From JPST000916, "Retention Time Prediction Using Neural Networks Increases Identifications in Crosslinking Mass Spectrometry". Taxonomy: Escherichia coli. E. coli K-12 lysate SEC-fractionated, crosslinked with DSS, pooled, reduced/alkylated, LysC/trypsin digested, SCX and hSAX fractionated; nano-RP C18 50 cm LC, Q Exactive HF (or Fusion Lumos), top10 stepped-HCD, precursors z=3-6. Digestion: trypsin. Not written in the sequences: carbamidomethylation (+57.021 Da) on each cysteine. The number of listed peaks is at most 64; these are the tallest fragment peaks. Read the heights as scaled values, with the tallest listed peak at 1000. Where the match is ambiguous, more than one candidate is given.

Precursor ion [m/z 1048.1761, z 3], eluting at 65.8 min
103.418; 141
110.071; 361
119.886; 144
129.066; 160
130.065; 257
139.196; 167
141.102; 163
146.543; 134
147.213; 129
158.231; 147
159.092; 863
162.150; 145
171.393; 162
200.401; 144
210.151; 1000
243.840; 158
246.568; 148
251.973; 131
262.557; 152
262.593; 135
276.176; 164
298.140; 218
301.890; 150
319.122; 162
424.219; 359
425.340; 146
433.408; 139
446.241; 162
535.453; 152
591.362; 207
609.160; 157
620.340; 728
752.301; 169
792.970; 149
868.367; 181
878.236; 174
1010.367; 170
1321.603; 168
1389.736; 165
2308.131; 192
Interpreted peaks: imm(H) at 110.071; imm(W) at 159.092; PAE internal at 298.140; y4 at 424.219; b5 at 591.362; y6 at 620.340; y13 at 1321.603
Proposed sequence: VIHQLEAGICWINTWGESPAEMPVGGYK - low